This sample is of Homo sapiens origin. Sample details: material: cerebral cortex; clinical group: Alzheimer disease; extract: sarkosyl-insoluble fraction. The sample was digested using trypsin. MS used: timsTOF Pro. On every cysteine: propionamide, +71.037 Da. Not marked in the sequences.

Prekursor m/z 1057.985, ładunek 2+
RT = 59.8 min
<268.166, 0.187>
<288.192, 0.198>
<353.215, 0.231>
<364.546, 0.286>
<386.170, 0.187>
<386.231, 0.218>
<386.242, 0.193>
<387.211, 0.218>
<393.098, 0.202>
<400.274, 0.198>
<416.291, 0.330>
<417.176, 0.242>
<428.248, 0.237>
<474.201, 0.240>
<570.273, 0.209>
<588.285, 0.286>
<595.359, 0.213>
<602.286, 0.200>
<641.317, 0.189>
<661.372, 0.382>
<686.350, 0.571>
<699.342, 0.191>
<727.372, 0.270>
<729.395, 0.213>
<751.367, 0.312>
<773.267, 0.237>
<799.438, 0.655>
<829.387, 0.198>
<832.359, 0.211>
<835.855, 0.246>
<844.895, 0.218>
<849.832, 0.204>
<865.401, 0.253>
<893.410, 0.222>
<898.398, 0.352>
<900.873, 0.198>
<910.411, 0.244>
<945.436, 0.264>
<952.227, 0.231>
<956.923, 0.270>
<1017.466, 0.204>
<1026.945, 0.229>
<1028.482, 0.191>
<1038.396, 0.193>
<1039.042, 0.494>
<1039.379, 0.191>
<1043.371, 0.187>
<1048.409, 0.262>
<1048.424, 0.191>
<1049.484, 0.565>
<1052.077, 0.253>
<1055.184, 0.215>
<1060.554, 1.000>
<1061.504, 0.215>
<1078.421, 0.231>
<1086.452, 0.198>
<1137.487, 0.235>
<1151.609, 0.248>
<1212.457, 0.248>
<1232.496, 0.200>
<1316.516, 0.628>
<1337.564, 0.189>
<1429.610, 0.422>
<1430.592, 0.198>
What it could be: unknown
Neutral mass: 2113.955 Da